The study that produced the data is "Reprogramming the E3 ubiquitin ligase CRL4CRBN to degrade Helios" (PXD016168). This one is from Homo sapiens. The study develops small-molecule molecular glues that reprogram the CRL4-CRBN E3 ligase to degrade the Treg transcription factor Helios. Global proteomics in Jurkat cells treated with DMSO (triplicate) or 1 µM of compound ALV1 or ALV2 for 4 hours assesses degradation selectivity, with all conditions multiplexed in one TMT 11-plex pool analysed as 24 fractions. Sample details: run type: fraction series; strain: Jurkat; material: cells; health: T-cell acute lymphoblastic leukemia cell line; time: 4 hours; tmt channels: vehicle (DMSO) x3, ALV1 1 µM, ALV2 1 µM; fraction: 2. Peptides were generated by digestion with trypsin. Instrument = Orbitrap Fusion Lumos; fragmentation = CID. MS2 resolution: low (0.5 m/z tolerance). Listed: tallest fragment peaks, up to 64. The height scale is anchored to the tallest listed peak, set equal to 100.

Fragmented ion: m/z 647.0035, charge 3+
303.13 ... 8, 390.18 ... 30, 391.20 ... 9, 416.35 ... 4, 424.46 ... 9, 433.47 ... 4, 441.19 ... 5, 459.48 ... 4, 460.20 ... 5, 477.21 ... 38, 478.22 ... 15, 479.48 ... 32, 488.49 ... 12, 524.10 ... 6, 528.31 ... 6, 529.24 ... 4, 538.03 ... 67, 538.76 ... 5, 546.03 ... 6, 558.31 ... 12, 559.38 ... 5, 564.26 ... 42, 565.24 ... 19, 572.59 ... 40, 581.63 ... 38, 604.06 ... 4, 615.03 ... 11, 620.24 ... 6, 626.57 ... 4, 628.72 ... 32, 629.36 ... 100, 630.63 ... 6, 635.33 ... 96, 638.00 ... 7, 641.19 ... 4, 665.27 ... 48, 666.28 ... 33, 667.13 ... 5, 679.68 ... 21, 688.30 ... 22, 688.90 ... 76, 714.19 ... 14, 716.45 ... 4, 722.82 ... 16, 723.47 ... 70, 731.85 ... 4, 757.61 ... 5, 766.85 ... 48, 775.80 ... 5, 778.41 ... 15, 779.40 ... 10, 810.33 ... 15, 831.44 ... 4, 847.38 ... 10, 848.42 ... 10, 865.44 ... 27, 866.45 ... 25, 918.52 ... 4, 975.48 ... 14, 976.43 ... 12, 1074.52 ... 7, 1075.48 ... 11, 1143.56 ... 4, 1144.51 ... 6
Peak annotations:
y2: 303.13
y3: 390.18
y4: 477.21
y5: 564.26
y6: 665.27
y7: 778.41
y8: 865.44
y8^2: 433.47
b3: 558.31
b5: 716.45
b6: 831.44
b7: 918.52
b8: 975.48
b8^2: 488.49
b9: 1074.52
b9^2: 538.03
b10^2: 581.63
b11^2: 638.00
b12^2: 688.30
b13^2: 731.85
y4-NH3: 460.20
y8-H2O: 847.38
y8-NH3: 848.42
b8-H2O^2: 479.48
b10-H2O: 1143.56
b10-NH3: 1144.51
b11-H2O^2: 628.72
b13-H2O^2: 722.82
y3 iso1: 391.20
y4 iso1: 478.22
b3 iso1: 559.38
y5 iso1: 565.24
Likeliest peptide: (+229.16)-SQISADSGVSLTSSSQR
Probability correct: 0.99
PTMs: a TMT 6/10/11-plex tag on the N-terminus
Elemental formula: C75[13C]4H136N23[15N]O32
Monoisotopic mass: 1937.9857 Da
Error: +1.5 ppm
Matched intensity: 46%
Backbone bonds with an ion: 12 of 16
From protein: MAP kinase-activating death domain protein (MADD, Q8WXG6)
Taxon: Homo sapiens
Residues the ladder does not order: S1-I3, S4-A5, Q16-R17